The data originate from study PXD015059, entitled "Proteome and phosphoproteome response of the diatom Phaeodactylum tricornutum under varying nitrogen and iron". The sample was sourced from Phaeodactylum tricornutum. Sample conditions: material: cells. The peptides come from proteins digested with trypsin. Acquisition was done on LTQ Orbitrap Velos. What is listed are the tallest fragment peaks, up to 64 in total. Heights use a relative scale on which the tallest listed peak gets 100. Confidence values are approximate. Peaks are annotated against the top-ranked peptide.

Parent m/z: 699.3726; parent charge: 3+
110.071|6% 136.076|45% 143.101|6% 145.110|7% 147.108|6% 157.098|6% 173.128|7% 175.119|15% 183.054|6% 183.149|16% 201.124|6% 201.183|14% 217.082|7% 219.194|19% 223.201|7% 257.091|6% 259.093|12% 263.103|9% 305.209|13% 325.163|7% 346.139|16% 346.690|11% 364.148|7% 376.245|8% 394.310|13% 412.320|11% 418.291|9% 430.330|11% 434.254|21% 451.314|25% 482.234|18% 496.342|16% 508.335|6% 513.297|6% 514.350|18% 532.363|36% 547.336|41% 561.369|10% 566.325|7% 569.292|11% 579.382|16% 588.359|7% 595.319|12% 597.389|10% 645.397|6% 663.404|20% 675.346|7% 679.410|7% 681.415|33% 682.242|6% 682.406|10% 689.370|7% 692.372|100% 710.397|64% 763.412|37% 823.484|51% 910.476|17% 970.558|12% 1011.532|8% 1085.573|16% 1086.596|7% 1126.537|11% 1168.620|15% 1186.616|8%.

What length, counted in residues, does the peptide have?
Peptide length = 15 residues.

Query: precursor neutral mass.
2095.096 Da, from (m/z − 1.00728) × 3.

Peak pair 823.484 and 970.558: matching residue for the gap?
The residue matching the gap of 147.074 is phenylalanine (F), residue mass 147.068.

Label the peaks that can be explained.
136.076  Y immonium
175.119  y1
217.082  int DT
263.103  int FD
346.139  int FDT-H2O
346.690  y6++
364.148  int FDT
434.254  b1
482.234  y4
547.336  b2
595.319  y5
675.346  y6-NH3
682.406  a3
692.372  y6
710.397  b3
763.412  y7
823.484  b4
910.476  y8
970.558  b5
1011.532  y9
1085.573  b6
1126.537  y10
1168.620  b7-H2O
1186.616  b7

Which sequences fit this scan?
(+304.21)-ELYLFDTFAPIGSYR [0.99]

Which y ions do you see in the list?
y1, y4, y5, y6, y7, y8, y9 and y10.

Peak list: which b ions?
b1, b2, b3, b4, b5, b6 and b7.